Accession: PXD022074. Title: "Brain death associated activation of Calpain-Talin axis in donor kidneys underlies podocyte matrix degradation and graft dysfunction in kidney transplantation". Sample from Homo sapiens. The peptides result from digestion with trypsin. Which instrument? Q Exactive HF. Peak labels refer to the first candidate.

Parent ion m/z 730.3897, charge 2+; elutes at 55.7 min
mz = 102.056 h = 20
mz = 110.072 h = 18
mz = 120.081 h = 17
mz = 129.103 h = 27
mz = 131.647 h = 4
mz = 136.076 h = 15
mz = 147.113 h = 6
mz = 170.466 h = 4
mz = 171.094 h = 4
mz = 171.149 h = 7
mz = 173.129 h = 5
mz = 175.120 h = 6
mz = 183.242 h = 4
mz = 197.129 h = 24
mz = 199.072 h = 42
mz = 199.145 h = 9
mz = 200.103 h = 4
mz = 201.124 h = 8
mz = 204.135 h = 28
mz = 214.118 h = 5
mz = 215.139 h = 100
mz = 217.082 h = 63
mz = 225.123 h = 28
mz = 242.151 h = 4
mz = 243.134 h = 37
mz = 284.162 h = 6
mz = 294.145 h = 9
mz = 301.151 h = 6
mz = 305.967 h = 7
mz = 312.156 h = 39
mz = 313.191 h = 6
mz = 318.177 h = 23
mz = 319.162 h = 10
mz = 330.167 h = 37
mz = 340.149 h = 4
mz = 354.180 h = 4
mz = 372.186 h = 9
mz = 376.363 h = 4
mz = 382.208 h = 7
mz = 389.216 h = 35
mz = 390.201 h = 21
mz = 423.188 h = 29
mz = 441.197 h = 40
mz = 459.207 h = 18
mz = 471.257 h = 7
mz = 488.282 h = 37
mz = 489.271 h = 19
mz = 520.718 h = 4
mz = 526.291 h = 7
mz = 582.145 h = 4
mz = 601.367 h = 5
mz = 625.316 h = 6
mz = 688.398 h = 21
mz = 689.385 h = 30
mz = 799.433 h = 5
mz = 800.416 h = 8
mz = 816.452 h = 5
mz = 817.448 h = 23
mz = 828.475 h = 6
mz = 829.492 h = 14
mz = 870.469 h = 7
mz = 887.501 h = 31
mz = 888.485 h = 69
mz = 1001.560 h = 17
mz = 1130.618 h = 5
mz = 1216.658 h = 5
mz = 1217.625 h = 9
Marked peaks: y1 +K at 147.113 | y2 +G at 204.135 | y3 +N at 318.177 | y4 +A at 389.216 | y5 +V at 488.282 | y6 +I at 601.367 | y7 +S at 688.398 | y8 +Q[+0.9840] at 817.448 | y9 +A at 888.485 | y10 +I at 1001.560 | y11 +E at 1130.618 | y12 +S at 1217.625 | b2 +EL at 243.134 | b3 +S at 330.167 | b4 +E at 459.207 | y1-H2O at 129.103 | y3-NH3 at 301.151 | y4-NH3 at 372.186 | y5-NH3 at 471.257 | y8-H2O at 799.433 | y8-NH3 at 800.416 | y9-H2O at 870.469 | b2-H2O at 225.123 | b3-H2O at 312.156 | b4-H2O at 441.197 | b6-H2O at 625.316 | a1 at 102.056 | a2 at 215.139 | internal LS-CO at 173.129 | internal SE-H2O at 199.072 | internal LS at 201.124 | internal SE at 217.082
Peptide: ELSEIAQ[+0.9840]SIVANGK - 90%
Theoretical neutral mass: 1458.7566 Da; Precursor mass error: +5.7 ppm; Order not shown by the fragments: E1-L2